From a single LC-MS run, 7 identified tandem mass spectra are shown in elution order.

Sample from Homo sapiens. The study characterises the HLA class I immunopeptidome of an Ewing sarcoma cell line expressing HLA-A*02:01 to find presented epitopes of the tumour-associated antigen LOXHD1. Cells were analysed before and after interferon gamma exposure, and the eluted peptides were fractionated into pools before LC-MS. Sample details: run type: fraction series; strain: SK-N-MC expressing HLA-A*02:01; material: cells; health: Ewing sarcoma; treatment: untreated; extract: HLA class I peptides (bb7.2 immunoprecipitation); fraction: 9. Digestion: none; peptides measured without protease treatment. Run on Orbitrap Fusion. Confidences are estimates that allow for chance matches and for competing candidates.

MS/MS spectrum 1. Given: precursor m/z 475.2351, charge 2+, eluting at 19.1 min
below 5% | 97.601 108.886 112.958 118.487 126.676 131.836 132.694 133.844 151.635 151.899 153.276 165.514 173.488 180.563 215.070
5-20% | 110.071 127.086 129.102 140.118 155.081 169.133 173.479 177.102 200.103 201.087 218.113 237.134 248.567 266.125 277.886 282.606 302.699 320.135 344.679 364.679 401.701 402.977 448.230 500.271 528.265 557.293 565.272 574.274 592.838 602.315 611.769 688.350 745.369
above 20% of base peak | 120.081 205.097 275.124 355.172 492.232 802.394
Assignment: FGGPVHHQA
Chance of being right: 0.99
Other candidates: none
Assigned peaks: {"imm(H)": 110.071, "imm(F)": 120.081, "internal GP-CO": 127.086, "internal GP": 155.081, "a2": 177.102, "y2-H2O": 200.103, "y2-NH3": 201.087, "b2": 205.097, "y2": 218.113, "internal VH": 237.134, "internal HQ": 266.125, "internal HH": 275.124, "y6++": 344.679, "y3": 355.172, "y7-NH3++": 364.679, "y8++": 401.701, "y4": 492.232, "y5-NH3": 574.274, "y6": 688.350, "y7": 745.369, "y8": 802.394}

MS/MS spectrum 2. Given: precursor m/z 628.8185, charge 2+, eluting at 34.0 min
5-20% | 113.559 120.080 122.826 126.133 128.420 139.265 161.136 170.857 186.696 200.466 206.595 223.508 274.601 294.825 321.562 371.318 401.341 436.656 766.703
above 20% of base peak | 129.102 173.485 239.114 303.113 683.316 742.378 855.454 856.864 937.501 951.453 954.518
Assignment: KLDAENAIVHM(ox)
Chance of being right: 0.90
Other candidates: none
Assigned peaks: {"y2-CH4SO": 239.114, "y2": 303.113, "y6-NH3": 683.316, "b7": 742.378, "b8": 855.454, "b9-NH3": 937.501, "y9-CH4SO": 951.453, "b9": 954.518}

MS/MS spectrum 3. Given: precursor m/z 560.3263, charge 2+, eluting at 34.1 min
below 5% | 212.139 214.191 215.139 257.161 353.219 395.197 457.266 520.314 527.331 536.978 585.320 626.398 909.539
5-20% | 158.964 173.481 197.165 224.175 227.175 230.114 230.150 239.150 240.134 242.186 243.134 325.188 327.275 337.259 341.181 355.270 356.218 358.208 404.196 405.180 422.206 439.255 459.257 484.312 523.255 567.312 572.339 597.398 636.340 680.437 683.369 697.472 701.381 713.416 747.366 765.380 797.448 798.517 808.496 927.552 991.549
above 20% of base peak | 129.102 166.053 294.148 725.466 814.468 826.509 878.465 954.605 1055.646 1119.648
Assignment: KLLELTQKM(ox)
Chance of being right: 0.99
Other candidates: none
Assigned peaks: {"y1": 166.053, "a2": 214.191, "b2-H2O": 224.175, "y2-CH4SO": 230.150, "b2": 242.186, "y2": 294.148, "a3": 327.275, "b3-H2O": 337.259, "b3": 355.270, "internal LLE": 356.218, "y3-CH4SO": 358.208, "y3-H2O": 404.196, "y3-NH3": 405.180, "y3": 422.206, "internal LELT": 457.266, "y4-CH4SO": 459.257, "b4": 484.312, "y4": 523.255, "y5-CH4SO": 572.339, "b5": 597.398, "y5": 636.340, "b6-H2O": 680.437, "y6-CH4SO": 701.381, "y6-H2O": 747.366, "y6": 765.380, "b7-H2O": 808.496, "y7-CH4SO": 814.468, "b7": 826.509, "y7": 878.465, "y8-CH4SO": 927.552, "b8": 954.605, "y8": 991.549, "precursor": 1119.648}
Another precursor seems to contribute: RILSGVVTKM(ox)/2 at m/z 560.33, with y3 395.197, b5 527.331, b6 626.398, b7 725.466

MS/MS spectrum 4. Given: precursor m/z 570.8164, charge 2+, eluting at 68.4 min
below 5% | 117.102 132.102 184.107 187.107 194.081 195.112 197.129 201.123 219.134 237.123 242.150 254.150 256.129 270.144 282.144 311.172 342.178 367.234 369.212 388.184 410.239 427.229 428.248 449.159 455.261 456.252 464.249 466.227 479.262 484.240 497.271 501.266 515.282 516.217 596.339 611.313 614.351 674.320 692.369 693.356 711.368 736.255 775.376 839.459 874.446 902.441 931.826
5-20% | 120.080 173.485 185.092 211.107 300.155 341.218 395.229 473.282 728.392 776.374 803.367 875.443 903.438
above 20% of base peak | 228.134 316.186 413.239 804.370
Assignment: VQLSSVNPPSL
Chance of being right: 0.99
Other candidates: none
Assigned peaks: {"y1": 132.102, "internal PS": 185.092, "internal SV": 187.107, "internal PP": 195.112, "y2-H2O": 201.123, "b2-NH3": 211.107, "y2": 219.134, "b2": 228.134, "internal QL": 242.150, "internal PPS": 282.144, "internal VNP": 311.172, "y3": 316.186, "b3": 341.218, "internal SSVN": 388.184, "y4-H2O": 395.229, "b4-H2O": 410.239, "y4": 413.239, "b4": 428.248, "b5-H2O": 497.271, "b5": 515.282, "b6-H2O": 596.339, "b6": 614.351, "b7-NH3": 711.368, "b7": 728.392}

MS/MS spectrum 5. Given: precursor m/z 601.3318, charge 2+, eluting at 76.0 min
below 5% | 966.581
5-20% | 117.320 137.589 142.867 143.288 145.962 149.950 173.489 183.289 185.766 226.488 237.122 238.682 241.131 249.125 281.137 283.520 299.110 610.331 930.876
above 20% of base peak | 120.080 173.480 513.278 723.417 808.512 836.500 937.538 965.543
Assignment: RIQDPLIEFA
Chance of being right: 0.99
Other candidates: none
Assigned peaks: {"imm(F)": 120.080, "y2": 237.122, "b4": 513.278, "b5": 610.331, "b6": 723.417, "b7": 836.500, "b8": 965.543}

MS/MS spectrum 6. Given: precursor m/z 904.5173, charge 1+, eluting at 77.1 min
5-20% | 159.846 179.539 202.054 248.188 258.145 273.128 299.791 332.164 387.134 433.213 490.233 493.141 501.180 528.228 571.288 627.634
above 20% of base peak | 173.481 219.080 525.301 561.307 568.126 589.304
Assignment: AM(ox)LTGVLLA
Chance of being right: 0.99
Other candidates: none
Assigned peaks: {"b2": 219.080, "internal TGV": 258.145, "b3": 332.164, "b4": 433.213, "b5": 490.233, "b6-CH4SO": 525.301, "a6": 561.307, "b6-H2O": 571.288, "b6": 589.304}

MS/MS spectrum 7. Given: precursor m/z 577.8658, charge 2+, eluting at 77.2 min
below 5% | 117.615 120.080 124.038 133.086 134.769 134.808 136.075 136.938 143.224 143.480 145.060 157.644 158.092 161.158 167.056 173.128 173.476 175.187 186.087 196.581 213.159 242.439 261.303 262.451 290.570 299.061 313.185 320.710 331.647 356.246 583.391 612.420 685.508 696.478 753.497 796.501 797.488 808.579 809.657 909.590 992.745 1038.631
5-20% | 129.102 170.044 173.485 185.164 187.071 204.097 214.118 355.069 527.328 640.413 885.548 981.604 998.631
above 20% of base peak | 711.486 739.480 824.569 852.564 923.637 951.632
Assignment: GVLTRLVLVNA
Chance of being right: 0.98
Other candidates: none
Assigned peaks: {"a2": 129.102, "internal VL-CO": 185.164, "y2-H2O": 186.087, "y2-NH3": 187.071, "y2": 204.097, "internal VL": 213.159, "internal VN": 214.118, "b6++": 320.710, "b5": 527.328, "a6": 612.420, "b6": 640.413, "a7": 711.486, "b7": 739.480, "a8": 824.569, "b8": 852.564, "y8": 885.548, "a9": 923.637, "b9": 951.632, "y9-NH3": 981.604, "y9": 998.631}